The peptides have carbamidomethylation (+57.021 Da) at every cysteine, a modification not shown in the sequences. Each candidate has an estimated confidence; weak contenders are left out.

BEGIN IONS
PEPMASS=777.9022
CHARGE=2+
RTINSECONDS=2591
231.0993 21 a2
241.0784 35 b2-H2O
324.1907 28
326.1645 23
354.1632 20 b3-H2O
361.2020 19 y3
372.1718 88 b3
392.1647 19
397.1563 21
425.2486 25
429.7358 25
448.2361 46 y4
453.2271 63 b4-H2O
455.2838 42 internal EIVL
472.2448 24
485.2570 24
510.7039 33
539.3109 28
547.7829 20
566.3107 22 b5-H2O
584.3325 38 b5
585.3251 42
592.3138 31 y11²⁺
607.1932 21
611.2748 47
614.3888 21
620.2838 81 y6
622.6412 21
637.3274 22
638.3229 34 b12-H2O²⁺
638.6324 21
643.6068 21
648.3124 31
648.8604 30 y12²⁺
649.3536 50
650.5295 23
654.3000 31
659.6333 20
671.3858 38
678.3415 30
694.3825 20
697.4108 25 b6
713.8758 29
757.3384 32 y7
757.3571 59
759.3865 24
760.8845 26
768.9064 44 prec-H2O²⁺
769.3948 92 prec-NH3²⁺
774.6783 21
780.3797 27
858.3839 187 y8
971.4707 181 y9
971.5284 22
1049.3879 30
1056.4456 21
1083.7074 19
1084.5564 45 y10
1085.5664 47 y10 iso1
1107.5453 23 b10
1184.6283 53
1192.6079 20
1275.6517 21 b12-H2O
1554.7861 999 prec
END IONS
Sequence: EEIVLLTHGDSVDK
Confidence: 0.99
PTMs: none | Formula: C67H111N17O25 | Precursor mass error: -2.5 ppm | Share of listed intensity explained: 68% | Cleavages seen: 9 of 13 | Protein's organism: Bos taurus | Measured neutral mass: 1553.790 Da | Order not shown by the fragments: G9-D10, V12-K14

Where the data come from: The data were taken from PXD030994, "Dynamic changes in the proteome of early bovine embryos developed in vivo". This one is from Bos taurus. Sample conditions: strain: Holstein (donor dams); material: pooled embryos; setting: developed in vivo; time: 8-12 cell stage. Enzyme: trypsin. The instrument was timsTOF Pro.